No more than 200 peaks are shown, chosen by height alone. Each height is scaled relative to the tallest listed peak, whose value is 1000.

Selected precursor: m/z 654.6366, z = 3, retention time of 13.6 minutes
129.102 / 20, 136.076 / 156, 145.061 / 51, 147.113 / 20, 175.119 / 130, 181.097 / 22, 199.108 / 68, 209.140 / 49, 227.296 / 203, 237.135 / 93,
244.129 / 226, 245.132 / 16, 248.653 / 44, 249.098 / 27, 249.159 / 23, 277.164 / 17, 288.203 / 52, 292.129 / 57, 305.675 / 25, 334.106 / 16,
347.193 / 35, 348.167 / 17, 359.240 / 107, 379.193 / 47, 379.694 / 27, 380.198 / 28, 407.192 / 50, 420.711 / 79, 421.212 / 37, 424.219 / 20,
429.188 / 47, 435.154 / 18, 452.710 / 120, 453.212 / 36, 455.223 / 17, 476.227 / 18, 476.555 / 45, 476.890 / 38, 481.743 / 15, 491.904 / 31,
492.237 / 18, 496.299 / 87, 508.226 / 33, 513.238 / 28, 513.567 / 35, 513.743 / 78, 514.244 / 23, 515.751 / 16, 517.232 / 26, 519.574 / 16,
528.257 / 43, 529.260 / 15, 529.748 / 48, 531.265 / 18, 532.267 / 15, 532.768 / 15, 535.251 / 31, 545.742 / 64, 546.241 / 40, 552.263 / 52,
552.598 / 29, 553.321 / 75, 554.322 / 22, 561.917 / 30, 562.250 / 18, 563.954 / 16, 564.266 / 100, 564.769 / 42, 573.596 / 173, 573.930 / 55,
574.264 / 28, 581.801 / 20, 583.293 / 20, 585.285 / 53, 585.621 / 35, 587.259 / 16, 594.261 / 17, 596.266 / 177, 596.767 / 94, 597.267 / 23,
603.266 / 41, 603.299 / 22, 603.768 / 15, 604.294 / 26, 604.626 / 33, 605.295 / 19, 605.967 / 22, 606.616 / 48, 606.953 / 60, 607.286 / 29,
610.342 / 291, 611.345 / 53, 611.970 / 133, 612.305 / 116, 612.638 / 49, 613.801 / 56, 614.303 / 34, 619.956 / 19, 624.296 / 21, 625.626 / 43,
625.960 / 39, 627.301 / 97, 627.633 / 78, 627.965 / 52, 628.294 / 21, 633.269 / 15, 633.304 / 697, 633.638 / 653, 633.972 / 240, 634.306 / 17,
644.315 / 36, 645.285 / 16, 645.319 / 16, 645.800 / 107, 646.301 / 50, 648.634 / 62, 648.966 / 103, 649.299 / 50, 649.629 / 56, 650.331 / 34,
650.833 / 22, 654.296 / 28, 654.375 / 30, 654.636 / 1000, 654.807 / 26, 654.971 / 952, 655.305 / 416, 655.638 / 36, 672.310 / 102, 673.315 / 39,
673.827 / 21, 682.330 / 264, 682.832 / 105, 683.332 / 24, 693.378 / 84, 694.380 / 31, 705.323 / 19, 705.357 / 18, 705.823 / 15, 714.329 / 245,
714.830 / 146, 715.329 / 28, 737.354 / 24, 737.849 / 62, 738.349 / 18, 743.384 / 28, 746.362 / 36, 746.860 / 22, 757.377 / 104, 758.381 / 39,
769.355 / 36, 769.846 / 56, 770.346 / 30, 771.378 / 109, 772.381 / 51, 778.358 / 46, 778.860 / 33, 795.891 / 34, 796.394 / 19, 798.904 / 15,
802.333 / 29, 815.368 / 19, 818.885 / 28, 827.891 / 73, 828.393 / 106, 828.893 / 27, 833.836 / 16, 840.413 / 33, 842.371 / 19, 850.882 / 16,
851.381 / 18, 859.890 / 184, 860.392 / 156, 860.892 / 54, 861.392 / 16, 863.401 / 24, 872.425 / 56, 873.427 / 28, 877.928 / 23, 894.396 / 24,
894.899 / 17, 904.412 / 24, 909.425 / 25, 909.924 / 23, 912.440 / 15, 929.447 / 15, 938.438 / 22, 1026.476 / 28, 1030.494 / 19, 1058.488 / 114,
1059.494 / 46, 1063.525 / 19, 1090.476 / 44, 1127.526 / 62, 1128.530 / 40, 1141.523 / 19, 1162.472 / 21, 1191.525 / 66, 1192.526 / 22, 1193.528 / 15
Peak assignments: 175.12 (y1) | 288.20 (y2) | 359.24 (y3) | 496.30 (y4) | 248.65 (y4++) | 553.32 (y5) | 277.16 (y5++) | 610.34 (y6) | 305.68 (y6++) | 757.38 (y7) | 379.19 (y7++) | 904.41 (y8) | 452.71 (y8++) | 517.23 (y9++) | 1090.48 (y10) | 545.74 (y10++) | 1191.53 (y11) | 596.27 (y11++) | 645.80 (y12++) | 714.33 (y13++) | 778.36 (y14++) | 859.89 (y15++) | 573.60 (y15+++) | 909.43 (y16++) | 606.62 (y16+++) | 625.63 (y17+++) | 145.06 (b2) | 244.13 (b3) | 407.19 (b4) | 535.25 (b5) | 672.31 (b6) | 771.38 (b7) | 872.43 (b8) | 929.45 (b9) | 1058.49 (b10) | 529.75 (b10++) | 603.27 (b11++) | 802.33 (b15++) | 894.40 (b17++) | 693.38 (y7-CH4SO) | 347.19 (y7-CH4SO++) | 840.41 (y8-CH4SO) | 420.71 (y8-CH4SO++) | 508.23 (y9-H2O++) | 1026.48 (y10-CH4SO) | 513.74 (y10-CH4SO++) | 1127.53 (y11-CH4SO) | 564.27 (y11-CH4SO++) | 587.26 (y11-H2O++) | 613.80 (y12-CH4SO++) | 682.33 (y13-CH4SO++) | 705.32 (y13-H2O++) | 746.36 (y14-CH4SO++) | 769.36 (y14-H2O++) | 769.85 (y14-NH3++) | 827.89 (y15-CH4SO++) | 850.88 (y15-H2O++) | 1141.52 (b11-CH4SO) | 594.26 (b11-H2O++) | 644.32 (a6) | 743.38 (a7) | 1030.49 (a10) | 633.30 (parent-CH4SO+++) | 648.63 (parent-H2O+++) | 648.97 (parent-NH3+++) | 654.64 (parent+++) | 209.14 (HV-CO internal) | 237.14 (HV internal) | 292.13 (YQ internal) | 334.11 (GEM[Oxidation] internal) | 429.19 (YQH internal) | 435.15 (TGEM[Oxidation] internal) | 528.26 (VYQH internal) | 136.08 (Imm-Y) | 245.13 (b3 isotope) | 379.69 (y7++ isotope) | 421.21 (y8-CH4SO++ isotope) | 453.21 (y8++ isotope) | 514.24 (y10-CH4SO++ isotope) | 529.26 (VYQH internal isotope) | 546.24 (y10++ isotope) | 554.32 (y5 isotope) | 564.77 (y11-CH4SO++ isotope) | 573.93 (y15+++ isotope) | 574.26 (y15+++ 2nd isotope) | 596.77 (y11++ isotope) | 597.27 (y11++ 2nd isotope) | 603.77 (b11++ isotope) | 606.95 (y16+++ isotope) | 607.29 (y16+++ 2nd isotope) | 611.35 (y6 isotope) | 614.30 (y12-CH4SO++ isotope) | 625.96 (y17+++ isotope) | 633.64 (parent-CH4SO+++ isotope) | 633.97 (parent-CH4SO+++ 2nd isotope) | 634.31 (parent-CH4SO+++ 3rd isotope) | 645.32 (a6 isotope) | 646.30 (y12++ isotope) | 649.30 (parent-NH3+++ isotope) | 649.63 (parent-NH3+++ 2nd isotope) | 654.97 (parent+++ isotope) | 655.31 (parent+++ 2nd isotope) | 655.64 (parent+++ 3rd isotope) | 673.32 (b6 isotope) | 682.83 (y13-CH4SO++ isotope) | 683.33 (y13-CH4SO++ 2nd isotope) | 694.38 (y7-CH4SO isotope) | 705.82 (y13-H2O++ isotope) | 714.83 (y13++ isotope) | 715.33 (y13++ 2nd isotope) | 746.86 (y14-CH4SO++ isotope) | 758.38 (y7 isotope) | 770.35 (y14-NH3++ isotope) | 772.38 (b7 isotope) | 778.86 (y14++ isotope) | 828.39 (y15-CH4SO++ isotope) | 828.89 (y15-CH4SO++ 2nd isotope) | 851.38 (y15-H2O++ isotope) | 860.39 (y15++ isotope) | 860.89 (y15++ 2nd isotope) | 861.39 (y15++ 3rd isotope) | 873.43 (b8 isotope) | 894.90 (b17++ isotope) | 909.92 (y16++ isotope) | 1059.49 (b10 isotope) | 1128.53 (y11-CH4SO isotope) | 1192.53 (y11 isotope) | 1193.53 (y11 2nd isotope)
Top candidate: SGVYQHVTGEM[Oxidation]M[Oxidation]GGHAIR (99%)
Modifications: oxidation on M11 and oxidation on M12; Precursor mass error: -0.2 ppm; Explained intensity: 83%; Backbone bonds with an ion: 17 of 17; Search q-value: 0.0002; Source protein: Cathepsin B (CTSB, P07858); Species: Homo sapiens; Observed mass: 1960.888 Da; Residues the ladder does not order: none

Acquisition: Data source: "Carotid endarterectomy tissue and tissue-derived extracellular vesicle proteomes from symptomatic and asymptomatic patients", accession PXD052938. Sample: Homo sapiens. Peptides were generated by digestion with trypsin. Precursors were fragmented using HCD; instrument: Orbitrap Exploris 480.